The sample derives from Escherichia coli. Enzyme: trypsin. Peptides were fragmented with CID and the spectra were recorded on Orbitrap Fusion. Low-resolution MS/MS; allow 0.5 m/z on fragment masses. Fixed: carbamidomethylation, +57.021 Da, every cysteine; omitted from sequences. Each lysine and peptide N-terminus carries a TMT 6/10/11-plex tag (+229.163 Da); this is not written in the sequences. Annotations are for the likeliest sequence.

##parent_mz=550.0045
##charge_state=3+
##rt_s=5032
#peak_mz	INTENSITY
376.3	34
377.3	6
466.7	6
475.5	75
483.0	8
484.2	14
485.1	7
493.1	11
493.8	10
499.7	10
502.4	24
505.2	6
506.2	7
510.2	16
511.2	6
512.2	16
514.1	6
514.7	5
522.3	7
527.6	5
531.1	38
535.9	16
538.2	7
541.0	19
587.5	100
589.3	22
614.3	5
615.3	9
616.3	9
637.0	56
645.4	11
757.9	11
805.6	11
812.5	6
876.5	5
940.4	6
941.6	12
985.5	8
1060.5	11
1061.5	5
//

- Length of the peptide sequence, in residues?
  The peptide is 11 residues long.

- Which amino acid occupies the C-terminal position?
  The residue is lysine (K).

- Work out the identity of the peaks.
  376.3 [y1 +K]; 475.5 [y2 +V]; 645.4 [y4 +GI]; 466.7 [b6^2+]; 502.4 [b7^2+ +A]; 1060.5 [b8 +G]; 531.1 [b8^2+]; 587.5 [b9^2+ +I]; 637.0 [b10^2+ +V]; 985.5 [b7-H2O]; 377.3 [y1 isotope]; 1061.5 [b8 isotope]

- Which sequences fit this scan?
  DLFNVNAGIVK
Chance of being right: 0.99
Alternative assignments: none found

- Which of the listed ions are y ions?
  y1, y2 and y4.